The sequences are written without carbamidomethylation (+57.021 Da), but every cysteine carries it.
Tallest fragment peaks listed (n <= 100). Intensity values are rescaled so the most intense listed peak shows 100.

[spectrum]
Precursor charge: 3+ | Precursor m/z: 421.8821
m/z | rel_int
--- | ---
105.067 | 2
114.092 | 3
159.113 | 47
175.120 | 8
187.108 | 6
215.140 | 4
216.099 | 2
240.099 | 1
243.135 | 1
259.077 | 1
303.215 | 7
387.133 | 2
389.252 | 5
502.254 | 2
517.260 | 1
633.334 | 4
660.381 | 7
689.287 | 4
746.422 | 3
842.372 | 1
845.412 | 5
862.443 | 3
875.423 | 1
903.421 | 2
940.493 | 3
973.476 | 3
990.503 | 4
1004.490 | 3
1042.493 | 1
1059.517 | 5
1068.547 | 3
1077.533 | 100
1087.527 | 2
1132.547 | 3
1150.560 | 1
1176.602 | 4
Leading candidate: IEQM(ox)LSQDKR
P(correct): 90%
Calculated monoisotopic mass: 1262.6289 Da | Error: -3.5 ppm | Bonds covered: 6 of 9
Fragment ions: 175.120 is y1, 303.215 is y2, 633.334 is y5, 215.140 is a2, 1004.490 is y8-NH3, 746.422 is y6, 1132.547 is y9-H2O, 502.254 is y8-H2O^2, 1150.560 is y9, 243.135 is b2
Probably co-isolated: SVSQSDRDTLR/3 at m/z 421.88, with 187.108 is b2, 389.252 is y3, 660.381 is y5, 862.443 is y7, 990.503 is y8, 1077.533 is y9, 1176.602 is y10

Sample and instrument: Biological source: Enterobacter cloacae. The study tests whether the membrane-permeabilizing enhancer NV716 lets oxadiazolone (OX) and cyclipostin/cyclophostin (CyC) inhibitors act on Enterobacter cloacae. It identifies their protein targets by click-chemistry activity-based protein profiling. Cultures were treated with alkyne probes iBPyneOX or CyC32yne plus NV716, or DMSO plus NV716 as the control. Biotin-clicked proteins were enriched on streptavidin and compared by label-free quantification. Experimental condition: strain: ATCC 23355; material: cell lysate; extract: streptavidin enrichment of click-labelled proteins. The digesting enzyme was trypsin. The instrument in this experiment was Q Exactive Plus. Where isotope peaks gave a fragment's charge, it was converted to its singly charged m/z.